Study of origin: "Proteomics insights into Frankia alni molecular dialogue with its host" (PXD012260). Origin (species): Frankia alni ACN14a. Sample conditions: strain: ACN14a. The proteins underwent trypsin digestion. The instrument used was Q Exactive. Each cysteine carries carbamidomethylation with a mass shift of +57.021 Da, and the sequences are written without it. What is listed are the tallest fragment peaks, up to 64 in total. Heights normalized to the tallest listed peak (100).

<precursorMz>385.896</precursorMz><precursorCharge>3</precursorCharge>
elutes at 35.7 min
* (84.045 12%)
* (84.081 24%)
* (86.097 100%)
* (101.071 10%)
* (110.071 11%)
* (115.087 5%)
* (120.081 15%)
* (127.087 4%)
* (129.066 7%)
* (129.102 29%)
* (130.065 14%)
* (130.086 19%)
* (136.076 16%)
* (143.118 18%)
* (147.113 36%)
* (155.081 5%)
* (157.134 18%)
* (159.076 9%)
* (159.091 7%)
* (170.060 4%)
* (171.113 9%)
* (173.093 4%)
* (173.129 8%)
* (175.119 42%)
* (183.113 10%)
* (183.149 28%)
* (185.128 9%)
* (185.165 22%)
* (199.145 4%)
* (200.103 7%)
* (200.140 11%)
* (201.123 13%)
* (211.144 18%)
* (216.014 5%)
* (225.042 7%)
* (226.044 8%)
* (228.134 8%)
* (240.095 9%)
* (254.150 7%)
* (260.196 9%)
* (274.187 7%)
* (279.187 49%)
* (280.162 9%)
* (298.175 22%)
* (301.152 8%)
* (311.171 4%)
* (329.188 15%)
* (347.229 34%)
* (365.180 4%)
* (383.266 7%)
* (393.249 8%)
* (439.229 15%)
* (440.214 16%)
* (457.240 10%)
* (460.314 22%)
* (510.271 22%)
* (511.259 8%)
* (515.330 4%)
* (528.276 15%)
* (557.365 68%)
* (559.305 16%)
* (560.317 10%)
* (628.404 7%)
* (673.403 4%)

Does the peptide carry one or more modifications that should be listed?
No, nothing to report.

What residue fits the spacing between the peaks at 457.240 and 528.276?
The spacing of 71.036 matches alanine (A), whose residue mass is 71.037.

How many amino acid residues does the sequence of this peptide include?
12 residues in total.

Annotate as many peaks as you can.
y1 +K (147.11) | y2 +L (260.20) | y3 +S (347.23) | y4 +L (460.31) | y5 +P (557.37) | y5++ (279.19) | y6 +A (628.40) | b2 +QV (228.13) | b5 +TAG (457.24) | b6 +A (528.28) | y1-H2O (129.10) | y1-NH3 (130.09) | b3-H2O (311.17) | b5-H2O (439.23) | b5-NH3 (440.21) | b6-H2O (510.27) | a1 (101.07) | a2 (200.14) | AG internal (129.07) | TA-H2O internal (155.08) | TA internal (173.09) | VT-CO internal (173.13) | VT-H2O internal (183.11) | PL-CO internal (183.15) | AGA internal (200.10) | VT internal (201.12) | PL internal (211.14) | PLS internal (298.18) | TAGA internal (301.15) | imm(Q-NH3) (84.05) | imm(K-NH3) (84.08) | imm(L/I) (86.10)

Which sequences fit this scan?
#1 QVTAGAAPLSLK (0.99)